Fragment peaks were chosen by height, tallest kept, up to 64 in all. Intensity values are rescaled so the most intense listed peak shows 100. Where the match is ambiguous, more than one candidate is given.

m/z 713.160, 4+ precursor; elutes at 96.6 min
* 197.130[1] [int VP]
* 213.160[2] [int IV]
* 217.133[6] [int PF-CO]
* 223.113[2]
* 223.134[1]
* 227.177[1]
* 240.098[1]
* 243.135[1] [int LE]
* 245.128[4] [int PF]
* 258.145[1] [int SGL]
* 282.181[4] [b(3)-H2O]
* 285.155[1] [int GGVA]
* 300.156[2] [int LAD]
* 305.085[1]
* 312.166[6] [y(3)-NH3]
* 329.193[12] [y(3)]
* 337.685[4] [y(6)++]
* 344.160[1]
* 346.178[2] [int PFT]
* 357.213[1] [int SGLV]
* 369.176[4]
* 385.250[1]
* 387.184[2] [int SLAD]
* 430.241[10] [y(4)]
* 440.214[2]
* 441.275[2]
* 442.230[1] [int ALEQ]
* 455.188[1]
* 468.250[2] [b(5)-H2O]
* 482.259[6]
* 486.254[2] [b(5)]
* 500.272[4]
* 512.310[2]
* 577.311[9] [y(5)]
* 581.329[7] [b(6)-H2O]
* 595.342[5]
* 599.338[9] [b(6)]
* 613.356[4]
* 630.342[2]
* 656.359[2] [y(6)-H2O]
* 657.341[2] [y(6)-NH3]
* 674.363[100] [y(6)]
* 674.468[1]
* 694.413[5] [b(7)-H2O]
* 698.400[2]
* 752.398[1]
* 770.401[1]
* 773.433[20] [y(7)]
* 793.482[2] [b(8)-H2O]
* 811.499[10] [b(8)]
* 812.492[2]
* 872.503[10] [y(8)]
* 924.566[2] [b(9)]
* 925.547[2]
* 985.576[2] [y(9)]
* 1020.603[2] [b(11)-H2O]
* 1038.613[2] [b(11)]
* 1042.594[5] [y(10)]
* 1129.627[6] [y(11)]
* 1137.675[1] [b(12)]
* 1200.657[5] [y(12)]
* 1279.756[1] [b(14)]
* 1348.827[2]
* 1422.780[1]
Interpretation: VSLADLIVLGGVAALEQASGLVVPFTPGR - secure, 99%
Mods: none
Elemental formula: C130H217N33O38
Cleavages seen: 17 of 28
Organism: Sordaria macrospora
Observed mass: 2848.611 Da

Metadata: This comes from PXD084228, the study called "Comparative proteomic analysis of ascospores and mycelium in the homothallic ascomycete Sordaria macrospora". In terms of species, the sample is from Sordaria macrospora. Sample conditions: genotype: wild type; medium: SWG medium. The proteins underwent trypsin digestion. Which instrument and fragmentation? Q Exactive HF and HCD.